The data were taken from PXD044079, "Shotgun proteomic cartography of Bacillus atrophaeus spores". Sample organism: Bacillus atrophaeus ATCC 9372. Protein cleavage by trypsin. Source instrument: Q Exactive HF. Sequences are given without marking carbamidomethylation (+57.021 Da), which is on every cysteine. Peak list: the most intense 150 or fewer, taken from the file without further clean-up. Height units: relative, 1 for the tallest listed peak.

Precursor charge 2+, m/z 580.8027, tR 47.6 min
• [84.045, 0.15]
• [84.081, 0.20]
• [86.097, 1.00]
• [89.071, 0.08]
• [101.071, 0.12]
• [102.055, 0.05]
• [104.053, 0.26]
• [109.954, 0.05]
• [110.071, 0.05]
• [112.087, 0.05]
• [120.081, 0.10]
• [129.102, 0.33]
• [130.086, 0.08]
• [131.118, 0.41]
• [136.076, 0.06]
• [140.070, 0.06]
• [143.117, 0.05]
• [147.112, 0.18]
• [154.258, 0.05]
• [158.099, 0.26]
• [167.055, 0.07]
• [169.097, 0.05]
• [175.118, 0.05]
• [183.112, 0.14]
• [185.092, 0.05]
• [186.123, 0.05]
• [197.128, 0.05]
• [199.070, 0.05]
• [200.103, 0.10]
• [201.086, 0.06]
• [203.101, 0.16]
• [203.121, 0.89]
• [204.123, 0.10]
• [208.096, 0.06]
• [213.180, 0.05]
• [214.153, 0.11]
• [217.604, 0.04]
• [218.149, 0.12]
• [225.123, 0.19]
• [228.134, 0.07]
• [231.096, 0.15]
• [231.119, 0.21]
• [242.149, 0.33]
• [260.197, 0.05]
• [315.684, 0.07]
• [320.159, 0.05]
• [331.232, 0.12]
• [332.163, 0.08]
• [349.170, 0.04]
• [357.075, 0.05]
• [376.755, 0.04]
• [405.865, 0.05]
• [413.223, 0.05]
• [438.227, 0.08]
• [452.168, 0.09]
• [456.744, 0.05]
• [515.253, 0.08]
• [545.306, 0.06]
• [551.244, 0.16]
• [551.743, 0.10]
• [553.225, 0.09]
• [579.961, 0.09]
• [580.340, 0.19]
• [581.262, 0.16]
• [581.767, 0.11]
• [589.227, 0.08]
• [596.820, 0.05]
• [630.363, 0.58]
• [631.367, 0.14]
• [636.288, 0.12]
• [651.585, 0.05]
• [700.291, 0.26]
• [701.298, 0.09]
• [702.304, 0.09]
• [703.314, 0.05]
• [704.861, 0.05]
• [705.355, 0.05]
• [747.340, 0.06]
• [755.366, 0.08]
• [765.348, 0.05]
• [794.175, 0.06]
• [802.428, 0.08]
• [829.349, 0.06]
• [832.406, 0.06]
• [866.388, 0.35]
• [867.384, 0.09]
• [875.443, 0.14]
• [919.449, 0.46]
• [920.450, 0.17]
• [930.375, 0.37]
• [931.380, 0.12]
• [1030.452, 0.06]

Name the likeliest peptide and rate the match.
{"LQSSDPAMIAK": "99%"}

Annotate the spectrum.
L/I immonium at 86.097, y6+ at 630.363, y9+ at 919.449, b2+ at 242.149, y1-H2O+ at 129.102, M immonium at 104.053, K-NH3 immonium at 84.081, b2-NH3+ at 225.123, y1+ at 147.112, y9+ isotope at 920.450, Q-NH3 immonium at 84.045, y6+ isotope at 631.367, y2+ at 218.149, Q immonium at 101.071, y3+ at 331.232, a2+ at 214.153, y1-NH3+ at 130.086, y10-H2O++ at 515.253, y6++ at 315.684, internal-PAMI at 413.223
Looks chimeric with: MVTEFGM(+15.99)SDK [z=2] - b3+ at 332.163, y3+ at 349.170, y5+ at 553.225, y6+ at 700.291